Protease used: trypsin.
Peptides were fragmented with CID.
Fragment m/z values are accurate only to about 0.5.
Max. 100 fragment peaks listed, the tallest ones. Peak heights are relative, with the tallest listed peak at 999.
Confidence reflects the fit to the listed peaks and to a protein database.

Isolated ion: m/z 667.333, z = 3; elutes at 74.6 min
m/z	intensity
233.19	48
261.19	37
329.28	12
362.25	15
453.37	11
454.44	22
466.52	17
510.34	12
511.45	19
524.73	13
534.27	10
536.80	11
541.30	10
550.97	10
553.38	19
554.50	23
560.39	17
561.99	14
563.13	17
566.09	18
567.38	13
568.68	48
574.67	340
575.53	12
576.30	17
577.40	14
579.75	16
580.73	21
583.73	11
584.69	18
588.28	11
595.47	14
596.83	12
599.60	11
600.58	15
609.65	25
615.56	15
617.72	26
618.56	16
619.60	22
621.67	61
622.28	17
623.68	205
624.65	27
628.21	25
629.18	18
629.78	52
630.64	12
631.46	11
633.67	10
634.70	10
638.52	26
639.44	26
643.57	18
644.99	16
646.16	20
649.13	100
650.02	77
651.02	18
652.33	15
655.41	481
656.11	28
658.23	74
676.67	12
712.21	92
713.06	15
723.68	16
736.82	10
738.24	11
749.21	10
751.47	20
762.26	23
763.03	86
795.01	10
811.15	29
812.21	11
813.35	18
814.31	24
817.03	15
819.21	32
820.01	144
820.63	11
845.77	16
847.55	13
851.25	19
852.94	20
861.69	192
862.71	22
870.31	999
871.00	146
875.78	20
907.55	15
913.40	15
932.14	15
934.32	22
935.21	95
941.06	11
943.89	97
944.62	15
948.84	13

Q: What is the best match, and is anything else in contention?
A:
1. IFTNTANAMEGVTDDVK(+8.01)R(+10.01) | 99%

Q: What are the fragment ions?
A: y8^2 454.44; y13^2 712.21; y14^2 763.03; y15^2 820.01; y16^2 870.31; y17^2 943.89; b2 261.19; b7 762.26; y16-18^2 861.69; y17-18^2 935.21; a2 233.19